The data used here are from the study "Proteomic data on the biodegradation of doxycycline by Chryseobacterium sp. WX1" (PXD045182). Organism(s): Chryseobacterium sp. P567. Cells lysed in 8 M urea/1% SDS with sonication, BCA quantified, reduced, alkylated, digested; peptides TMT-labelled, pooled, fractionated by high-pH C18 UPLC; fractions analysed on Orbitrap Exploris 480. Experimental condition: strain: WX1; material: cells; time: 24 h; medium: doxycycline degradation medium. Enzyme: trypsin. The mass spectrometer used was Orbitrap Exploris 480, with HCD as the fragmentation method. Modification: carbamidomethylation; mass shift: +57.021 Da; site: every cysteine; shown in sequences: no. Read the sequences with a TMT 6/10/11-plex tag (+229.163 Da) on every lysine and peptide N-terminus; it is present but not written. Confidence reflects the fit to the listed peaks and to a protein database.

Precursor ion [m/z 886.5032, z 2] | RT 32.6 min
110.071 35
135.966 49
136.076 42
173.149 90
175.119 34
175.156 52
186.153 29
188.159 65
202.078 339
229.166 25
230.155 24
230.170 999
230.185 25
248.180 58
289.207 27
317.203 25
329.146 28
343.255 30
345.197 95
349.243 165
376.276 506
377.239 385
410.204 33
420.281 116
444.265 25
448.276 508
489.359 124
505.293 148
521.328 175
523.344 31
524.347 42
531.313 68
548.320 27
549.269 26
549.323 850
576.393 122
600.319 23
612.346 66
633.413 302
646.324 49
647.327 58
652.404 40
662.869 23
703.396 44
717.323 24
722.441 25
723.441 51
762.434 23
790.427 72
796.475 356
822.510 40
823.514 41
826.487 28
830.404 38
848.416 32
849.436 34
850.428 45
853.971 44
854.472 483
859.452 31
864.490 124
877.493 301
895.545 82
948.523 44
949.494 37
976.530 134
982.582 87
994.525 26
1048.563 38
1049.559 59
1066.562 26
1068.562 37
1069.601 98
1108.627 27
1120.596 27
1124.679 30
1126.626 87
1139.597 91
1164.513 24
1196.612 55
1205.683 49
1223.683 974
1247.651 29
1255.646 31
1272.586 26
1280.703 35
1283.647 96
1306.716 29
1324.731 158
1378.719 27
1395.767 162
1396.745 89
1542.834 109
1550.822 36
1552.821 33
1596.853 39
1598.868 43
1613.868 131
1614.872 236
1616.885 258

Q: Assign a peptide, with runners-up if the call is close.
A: FATPGSSVYGSIK
Chance of being right: 99%

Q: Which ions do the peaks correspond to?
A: Y immonium (136.076), intact tag (230.170), internal PGSS (329.146), a1+ (349.243), y1+ (376.276), b1+ (377.239), a2+ (420.281), b2+ (448.276), y2+ (489.359), a3+ (521.328), b3-H2O+ (531.313), b3+ (549.323), y3+ (576.393), y10++ (612.346), y4+ (633.413), y11++ (662.869), b5+ (703.396), a6+ (762.434), b6+ (790.427), y5+ (796.475), b7-H2O+ (859.452), p-H2O++ (877.493), y6+ (895.545), b8+ (976.530), y7+ (982.582), y8+ (1069.601), y9-H2O+ (1108.627), y9+ (1126.626), b9+ (1139.597), b10+ (1196.612), y10-H2O+ (1205.683), y10+ (1223.683), a11+ (1255.646), b11+ (1283.647), y11-H2O+ (1306.716), y11+ (1324.731), b12-H2O+ (1378.719), y12+ (1395.767)

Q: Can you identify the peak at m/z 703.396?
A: Ion b5+ is the peak at m/z 703.396: the first 5 residues (FATPG), charge 1+.

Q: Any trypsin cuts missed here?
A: No.

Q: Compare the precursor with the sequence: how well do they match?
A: Compared with the calculated m/z (886.5034), the error amounts to -0.2 ppm.